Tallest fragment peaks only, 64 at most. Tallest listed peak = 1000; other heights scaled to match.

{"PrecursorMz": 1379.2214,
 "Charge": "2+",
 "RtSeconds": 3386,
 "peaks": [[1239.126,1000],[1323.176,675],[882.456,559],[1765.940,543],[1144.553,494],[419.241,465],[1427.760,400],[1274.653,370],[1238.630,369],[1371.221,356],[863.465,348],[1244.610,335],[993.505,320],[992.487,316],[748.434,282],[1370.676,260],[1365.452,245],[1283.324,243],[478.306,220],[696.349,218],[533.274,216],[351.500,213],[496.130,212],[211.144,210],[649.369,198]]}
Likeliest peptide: IPAPVGNVDEPLQALVFDSVYNPFR
Estimated probability: 0.99
Mods: none
Theoretical neutral mass: 2756.4174 Da
Intensity explained: 67%
From protein: Elongation factor 4 (lepA, F0RGU4)
Location: 179-203
Species: Cellulophaga lytica
Precursor neutral mass: 2756.428 Da
Labelled peaks:
b(2) 211.144
y(3) 419.241
b(5) 478.306
y(4) 533.274
b(7) 649.369
y(5) 696.349
b(8) 748.434
b(9) 863.465
y(7) 882.456
b(10) 992.487
y(9) 1144.553
y(22)²⁺ 1238.630
y(22)²⁺ isotope 1239.126
prec-NH3²⁺ 1370.676
y(12) 1427.760
y(15) 1765.940

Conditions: Species in the dataset: Cellulophaga lytica and Pseudosulfitobacter pseudonitzschiae. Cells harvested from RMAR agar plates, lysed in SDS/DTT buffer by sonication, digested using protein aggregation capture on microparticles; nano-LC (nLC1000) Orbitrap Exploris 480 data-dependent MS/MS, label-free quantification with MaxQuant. Recorded for this sample: material: cells from agar colonies; medium: RMAR agar (1.2% agar). Digestion: trypsin. Measured on Orbitrap Exploris 480 (HCD).